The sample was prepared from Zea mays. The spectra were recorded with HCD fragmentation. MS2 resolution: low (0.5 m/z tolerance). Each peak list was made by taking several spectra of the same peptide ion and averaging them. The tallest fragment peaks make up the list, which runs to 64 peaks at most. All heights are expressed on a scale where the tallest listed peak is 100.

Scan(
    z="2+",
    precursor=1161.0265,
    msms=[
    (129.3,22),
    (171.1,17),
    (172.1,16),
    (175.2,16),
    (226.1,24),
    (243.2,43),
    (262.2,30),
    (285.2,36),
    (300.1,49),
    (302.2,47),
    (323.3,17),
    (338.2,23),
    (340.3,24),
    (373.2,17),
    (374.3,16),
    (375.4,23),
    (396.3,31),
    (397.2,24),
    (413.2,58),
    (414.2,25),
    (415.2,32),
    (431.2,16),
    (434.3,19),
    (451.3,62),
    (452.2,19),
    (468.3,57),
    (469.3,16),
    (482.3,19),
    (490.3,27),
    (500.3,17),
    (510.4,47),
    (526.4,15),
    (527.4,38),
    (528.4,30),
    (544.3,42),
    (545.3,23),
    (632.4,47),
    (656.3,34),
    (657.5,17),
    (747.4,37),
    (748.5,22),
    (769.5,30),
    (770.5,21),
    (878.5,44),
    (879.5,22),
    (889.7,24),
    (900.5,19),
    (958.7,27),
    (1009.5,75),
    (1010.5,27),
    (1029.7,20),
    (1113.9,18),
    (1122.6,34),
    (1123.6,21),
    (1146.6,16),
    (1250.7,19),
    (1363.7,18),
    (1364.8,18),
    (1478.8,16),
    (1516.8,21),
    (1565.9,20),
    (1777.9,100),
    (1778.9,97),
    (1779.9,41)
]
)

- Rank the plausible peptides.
  - LGNQMPDSDLQIMMDAADIDK [almost certain]

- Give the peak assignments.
  171.1  b2
262.2  y2
285.2  b3
375.4  y3
396.3  b4-NH3
413.2  b4
490.3  y4
526.4  b5-H2O
544.3  b5
632.4  y6
747.4  y7
748.5  y7 iso1
878.5  y8
879.5  y8 iso1
889.7  y16 2+
1009.5  y9
1010.5  y9 iso1
1122.6  y10
1123.6  y10 iso1
1250.7  y11
1363.7  y12
1364.8  y12 iso1
1478.8  y13
1565.9  y14
1777.9  y16
1778.9  y16 iso1

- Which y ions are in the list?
  y2, y3, y4, y6, y7, y8, y9, y10, y11, y12, y13, y14 and y16.